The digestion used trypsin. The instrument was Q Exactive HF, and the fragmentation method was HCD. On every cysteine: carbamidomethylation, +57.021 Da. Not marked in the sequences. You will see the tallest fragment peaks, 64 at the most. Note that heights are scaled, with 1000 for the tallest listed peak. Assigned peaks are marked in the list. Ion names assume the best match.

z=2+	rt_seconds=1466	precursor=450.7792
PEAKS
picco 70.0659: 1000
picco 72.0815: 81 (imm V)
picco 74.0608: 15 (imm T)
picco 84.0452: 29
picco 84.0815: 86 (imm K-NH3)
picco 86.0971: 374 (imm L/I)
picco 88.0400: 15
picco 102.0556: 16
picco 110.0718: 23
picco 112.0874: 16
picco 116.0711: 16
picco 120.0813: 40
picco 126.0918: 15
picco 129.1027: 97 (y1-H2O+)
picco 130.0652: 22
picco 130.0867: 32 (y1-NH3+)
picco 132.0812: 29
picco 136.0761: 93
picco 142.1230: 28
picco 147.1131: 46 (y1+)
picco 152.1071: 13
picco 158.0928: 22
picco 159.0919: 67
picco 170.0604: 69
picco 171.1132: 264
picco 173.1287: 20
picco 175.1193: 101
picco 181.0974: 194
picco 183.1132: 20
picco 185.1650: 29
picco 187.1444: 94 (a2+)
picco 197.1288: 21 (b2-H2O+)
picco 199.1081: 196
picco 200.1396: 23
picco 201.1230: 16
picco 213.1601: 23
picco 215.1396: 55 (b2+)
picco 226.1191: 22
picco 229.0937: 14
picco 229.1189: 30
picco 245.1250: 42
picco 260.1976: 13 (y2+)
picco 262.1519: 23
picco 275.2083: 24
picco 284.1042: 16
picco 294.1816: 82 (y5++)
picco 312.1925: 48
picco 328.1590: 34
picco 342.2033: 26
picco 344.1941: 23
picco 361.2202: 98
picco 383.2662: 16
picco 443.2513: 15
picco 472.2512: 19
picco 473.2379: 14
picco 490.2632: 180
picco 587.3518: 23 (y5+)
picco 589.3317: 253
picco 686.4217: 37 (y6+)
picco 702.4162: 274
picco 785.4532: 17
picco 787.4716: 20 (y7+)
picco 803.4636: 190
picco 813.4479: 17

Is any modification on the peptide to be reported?
The answer is no.

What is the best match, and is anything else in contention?
LTVNNVLK
Confidence: 98%

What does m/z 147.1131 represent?
Assignment for m/z 147.1131: y1+, i.e. the last residue (K), charge 1+.

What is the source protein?
Transferrin receptor protein 1 (TFRC, A0A452SWY6, Ursus americanus), residues 394 to 401 (not unique: other genes encoding it, 1).

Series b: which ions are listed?
b2.

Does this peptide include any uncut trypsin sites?
Count: 0.